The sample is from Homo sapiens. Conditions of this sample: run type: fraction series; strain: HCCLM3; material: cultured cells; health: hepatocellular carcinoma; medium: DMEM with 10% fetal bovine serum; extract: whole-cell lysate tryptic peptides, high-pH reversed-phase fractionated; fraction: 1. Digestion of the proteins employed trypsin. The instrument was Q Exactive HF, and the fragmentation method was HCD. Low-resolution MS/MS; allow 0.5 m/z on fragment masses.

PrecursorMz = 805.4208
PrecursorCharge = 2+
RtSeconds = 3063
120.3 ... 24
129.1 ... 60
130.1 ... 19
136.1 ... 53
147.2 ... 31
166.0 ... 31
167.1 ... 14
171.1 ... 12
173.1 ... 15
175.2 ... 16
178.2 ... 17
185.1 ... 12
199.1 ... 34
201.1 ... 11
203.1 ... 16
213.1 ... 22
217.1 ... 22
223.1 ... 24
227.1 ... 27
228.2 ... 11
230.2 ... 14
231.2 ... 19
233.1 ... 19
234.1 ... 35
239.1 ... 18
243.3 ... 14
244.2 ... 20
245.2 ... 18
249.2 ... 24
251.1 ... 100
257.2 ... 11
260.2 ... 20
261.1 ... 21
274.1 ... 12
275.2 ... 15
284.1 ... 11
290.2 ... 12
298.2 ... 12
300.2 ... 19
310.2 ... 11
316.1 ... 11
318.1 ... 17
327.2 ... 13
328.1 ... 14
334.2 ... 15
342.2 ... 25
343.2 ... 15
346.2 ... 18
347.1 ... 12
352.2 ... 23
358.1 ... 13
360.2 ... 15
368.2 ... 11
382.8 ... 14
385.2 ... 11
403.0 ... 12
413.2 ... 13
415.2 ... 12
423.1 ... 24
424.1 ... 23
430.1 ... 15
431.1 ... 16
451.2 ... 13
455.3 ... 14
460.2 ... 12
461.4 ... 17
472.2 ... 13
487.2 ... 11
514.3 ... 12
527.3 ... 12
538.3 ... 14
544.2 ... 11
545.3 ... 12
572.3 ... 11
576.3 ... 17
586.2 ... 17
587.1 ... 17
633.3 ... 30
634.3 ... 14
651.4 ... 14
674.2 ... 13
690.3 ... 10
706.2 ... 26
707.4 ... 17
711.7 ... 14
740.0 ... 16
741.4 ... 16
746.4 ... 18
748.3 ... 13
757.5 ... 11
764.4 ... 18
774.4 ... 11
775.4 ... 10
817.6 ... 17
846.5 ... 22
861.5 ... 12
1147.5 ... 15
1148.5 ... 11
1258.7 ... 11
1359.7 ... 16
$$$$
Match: LHTALNNPYYYLK
Confidence: 99%
Share of listed intensity explained: 29%
Bond coverage: 7 of 12
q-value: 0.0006
Protein's organism: Homo sapiens
Stretches of unproven order: L1-H2, A4-N7
Matched peaks: 251.1 b2, 129.1 y1-H2O, 136.1 Y immonium, 147.2 y1, 633.3 b6-NH3, 223.1 a2, 423.1 y3 or b4, 352.2 b3, 846.5 y6, 260.2 y2, 233.1 b2-H2O, 746.4 b7-H2O, 764.4 b7, 586.2 y4, 1359.7 y11, 334.2 b3-H2O, 634.3 b6-NH3 isotope, 861.5 b8, 1258.7 y10